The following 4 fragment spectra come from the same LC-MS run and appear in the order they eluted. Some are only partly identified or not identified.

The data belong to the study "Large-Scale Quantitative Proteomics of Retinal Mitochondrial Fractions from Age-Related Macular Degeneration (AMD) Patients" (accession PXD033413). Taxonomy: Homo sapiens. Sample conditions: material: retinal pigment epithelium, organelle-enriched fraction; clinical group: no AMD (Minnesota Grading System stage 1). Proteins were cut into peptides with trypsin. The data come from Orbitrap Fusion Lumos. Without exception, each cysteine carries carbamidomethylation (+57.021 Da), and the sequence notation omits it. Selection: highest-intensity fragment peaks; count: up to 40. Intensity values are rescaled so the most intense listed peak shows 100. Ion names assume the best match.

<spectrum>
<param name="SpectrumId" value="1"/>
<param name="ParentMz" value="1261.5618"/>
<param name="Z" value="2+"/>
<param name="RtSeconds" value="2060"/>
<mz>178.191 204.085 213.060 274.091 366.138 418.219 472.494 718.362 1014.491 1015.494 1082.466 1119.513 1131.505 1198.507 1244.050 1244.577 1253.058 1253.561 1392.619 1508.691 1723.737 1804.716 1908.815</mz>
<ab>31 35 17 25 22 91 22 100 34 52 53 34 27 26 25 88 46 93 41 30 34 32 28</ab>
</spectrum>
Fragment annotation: 418.219 (y3), 718.362 (y6), 1119.513 (y10), 1392.619 (y13), 1908.815 (y17), 1082.466 (y20(2+)), 1015.494 (b9), 1253.058 (p-17(2+)), 1253.561 (p-17(2+) isotope)
Ranking:
1. KTEPSAWSQDTGDANTN(+0.98)GKDWGR: 90%
Modifications: deamidation on N17
Monoisotopic mass: 2521.1106 Da
Protein: Protein LYRIC (MTDH, Q86UE4)

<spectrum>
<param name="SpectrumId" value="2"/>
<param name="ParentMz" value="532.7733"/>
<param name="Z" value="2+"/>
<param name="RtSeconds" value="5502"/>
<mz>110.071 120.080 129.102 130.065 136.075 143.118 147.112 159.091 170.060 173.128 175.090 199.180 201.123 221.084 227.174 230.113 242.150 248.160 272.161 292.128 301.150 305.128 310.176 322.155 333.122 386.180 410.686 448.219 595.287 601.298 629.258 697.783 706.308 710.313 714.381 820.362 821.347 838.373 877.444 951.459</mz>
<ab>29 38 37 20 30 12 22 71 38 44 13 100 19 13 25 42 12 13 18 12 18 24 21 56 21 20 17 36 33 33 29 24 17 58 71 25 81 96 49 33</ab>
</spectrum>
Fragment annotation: 147.112 (y1), 301.150 (y3), 448.219 (y4), 595.287 (y5), 710.313 (y6), 838.373 (y7), 951.459 (y8), 227.174 (b2), 129.102 (y1-18), 820.362 (y7-18), 821.347 (y7-17), 410.686 (y7-18(2+)), 199.180 (a2), 242.150 (internal-LQ), 120.080 (imm(F))
Ranking:
1. LLQDFFN(-17.03)GK: 70%

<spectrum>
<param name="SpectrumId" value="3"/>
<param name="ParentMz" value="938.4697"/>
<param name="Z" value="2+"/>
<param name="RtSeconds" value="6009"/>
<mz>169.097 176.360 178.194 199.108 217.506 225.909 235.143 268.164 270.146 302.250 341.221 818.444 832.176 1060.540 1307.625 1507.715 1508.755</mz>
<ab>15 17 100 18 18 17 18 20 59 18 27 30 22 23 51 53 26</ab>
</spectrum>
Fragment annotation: 1060.540 (y9), 1307.625 (y11), 1507.715 (y13), 199.108 (b2), 270.146 (b3), 268.164 (internal-PAV)
Ranking:
1. TPAVSISCLELSN(+0.98)NLEK: 45%
2. TPAVSISCLELSNN(+0.98)LEK: 40%
Protein: Proton-coupled zinc antiporter SLC30A1 (SLC30A1, Q9Y6M5)

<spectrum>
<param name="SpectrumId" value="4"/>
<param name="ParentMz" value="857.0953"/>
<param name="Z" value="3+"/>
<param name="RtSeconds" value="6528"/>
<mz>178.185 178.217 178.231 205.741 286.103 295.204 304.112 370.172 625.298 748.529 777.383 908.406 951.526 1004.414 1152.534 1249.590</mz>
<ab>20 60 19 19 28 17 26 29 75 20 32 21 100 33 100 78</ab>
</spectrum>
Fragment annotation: 777.383 (y7), 908.406 (y8), 1152.534 (y10), 1249.590 (y11), 625.298 (y11(2+)), 951.526 (b9), 370.172 (internal-PGTN)
Ranking:
1. KPADLQNLAPGTNPPFMTFD(-18.01)GEVK: 20%
2. KPADLQNLAPGTNPPFMT(-18.01)FDGEVK: 10%
3. KPADLQNLAPGTNPPFMTFDGE(-18.01)VK: 5%